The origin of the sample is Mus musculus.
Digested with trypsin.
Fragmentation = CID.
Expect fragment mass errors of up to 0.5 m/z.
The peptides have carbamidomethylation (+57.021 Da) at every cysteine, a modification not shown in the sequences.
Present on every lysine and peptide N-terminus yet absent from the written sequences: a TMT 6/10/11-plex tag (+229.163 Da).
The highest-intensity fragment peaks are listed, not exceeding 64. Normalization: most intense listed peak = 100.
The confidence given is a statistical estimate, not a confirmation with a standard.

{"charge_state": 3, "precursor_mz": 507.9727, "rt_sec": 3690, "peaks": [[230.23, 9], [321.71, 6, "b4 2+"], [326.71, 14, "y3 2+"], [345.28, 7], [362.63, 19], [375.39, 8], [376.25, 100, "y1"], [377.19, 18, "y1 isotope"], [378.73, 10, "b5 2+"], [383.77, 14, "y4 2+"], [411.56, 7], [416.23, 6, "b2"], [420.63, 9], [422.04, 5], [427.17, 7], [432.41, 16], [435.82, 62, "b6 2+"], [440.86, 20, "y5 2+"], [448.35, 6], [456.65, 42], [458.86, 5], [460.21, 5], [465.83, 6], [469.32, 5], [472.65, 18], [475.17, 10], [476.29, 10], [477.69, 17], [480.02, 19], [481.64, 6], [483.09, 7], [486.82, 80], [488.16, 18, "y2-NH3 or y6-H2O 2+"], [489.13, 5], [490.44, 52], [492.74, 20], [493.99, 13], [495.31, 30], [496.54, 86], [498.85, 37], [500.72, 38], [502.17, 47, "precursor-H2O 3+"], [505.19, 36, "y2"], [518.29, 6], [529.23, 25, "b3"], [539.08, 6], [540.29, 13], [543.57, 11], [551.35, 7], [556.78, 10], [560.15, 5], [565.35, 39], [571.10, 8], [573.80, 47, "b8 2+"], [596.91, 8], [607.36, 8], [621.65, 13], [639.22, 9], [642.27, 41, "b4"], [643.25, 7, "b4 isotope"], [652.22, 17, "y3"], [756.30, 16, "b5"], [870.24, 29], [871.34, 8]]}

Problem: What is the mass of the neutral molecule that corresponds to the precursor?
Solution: 1520.896 Da, i.e. (m/z − 1.00728) × 3.

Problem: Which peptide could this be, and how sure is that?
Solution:
1) SVLINNFEK, 99%